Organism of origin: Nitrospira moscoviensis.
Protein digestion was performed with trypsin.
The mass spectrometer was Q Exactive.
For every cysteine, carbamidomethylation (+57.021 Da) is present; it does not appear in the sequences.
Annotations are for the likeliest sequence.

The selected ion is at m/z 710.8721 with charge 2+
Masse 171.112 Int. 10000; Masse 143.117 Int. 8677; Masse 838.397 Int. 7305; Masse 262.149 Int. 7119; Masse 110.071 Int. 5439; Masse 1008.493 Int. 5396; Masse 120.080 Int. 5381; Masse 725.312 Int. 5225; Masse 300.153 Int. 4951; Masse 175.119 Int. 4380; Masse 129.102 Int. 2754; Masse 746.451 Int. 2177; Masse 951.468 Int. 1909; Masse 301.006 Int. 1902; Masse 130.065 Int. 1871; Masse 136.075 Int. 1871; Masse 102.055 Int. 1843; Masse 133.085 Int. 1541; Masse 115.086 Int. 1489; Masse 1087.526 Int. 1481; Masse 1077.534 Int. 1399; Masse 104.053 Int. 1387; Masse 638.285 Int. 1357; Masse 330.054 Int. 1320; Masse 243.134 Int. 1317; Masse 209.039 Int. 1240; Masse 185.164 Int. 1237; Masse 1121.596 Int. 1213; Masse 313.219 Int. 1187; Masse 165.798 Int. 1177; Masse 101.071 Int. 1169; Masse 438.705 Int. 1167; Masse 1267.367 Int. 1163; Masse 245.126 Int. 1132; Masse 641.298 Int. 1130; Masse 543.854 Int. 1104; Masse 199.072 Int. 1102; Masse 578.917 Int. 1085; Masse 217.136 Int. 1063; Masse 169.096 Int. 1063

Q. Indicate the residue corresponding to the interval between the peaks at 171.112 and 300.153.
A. Taking the difference yields 129.041, in agreement with glutamate (E), residue mass 129.043.

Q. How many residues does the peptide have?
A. Its length is 13 residues.

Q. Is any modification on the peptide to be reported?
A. Nope.

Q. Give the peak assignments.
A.
- E immonium, 102.055
- F immonium, 120.080
- a2, 143.117
- b2, 171.112
- y1, 175.119
- internal-LE, 243.134
- y2-NH3, 245.126
- y2, 262.149
- b3, 300.153
- y5, 638.285
- y6, 725.312
- y7, 838.397
- y8, 951.468
- y9, 1008.493
- y10, 1121.596

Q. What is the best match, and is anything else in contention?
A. {"GLELGIISNFDSR": "99%"}

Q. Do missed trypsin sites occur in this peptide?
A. Missed sites: 0.